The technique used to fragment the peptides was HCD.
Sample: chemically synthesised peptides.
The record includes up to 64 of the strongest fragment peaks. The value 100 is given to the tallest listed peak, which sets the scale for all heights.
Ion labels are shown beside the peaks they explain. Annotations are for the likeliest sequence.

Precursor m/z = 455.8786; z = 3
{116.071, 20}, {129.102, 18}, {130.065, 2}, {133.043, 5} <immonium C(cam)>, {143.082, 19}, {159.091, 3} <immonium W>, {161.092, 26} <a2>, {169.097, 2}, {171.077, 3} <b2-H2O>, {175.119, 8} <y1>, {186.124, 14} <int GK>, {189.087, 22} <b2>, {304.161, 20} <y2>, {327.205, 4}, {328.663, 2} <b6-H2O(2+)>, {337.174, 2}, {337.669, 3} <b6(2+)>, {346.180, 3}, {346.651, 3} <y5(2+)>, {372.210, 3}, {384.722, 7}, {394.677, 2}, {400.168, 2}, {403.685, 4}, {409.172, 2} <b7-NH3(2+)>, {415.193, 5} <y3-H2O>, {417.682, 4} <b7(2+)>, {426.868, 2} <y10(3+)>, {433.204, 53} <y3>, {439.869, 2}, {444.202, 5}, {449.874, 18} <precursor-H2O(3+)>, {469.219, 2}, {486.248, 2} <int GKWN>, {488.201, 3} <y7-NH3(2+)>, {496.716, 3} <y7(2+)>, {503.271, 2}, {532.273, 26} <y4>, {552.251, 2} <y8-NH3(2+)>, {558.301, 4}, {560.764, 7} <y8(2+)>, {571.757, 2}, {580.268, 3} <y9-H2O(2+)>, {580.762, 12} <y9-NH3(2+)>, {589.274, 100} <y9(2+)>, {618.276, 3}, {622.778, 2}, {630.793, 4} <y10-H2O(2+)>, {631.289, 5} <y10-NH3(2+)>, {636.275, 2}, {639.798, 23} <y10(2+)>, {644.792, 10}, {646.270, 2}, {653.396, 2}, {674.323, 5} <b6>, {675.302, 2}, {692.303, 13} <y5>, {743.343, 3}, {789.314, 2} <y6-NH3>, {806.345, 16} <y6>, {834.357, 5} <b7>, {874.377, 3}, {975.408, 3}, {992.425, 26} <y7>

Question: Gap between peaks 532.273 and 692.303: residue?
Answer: The observed gap, 160.030, agrees with the residue mass of cysteine (C) with carbamidomethylation, 160.031.

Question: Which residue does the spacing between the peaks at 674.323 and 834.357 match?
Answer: A difference of 160.034 is observed; it matches cysteine (C) with carbamidomethylation, residue mass 160.031.

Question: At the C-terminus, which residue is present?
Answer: Arginine (R).

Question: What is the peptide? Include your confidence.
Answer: STGKWNC(+57.02)VEER - firm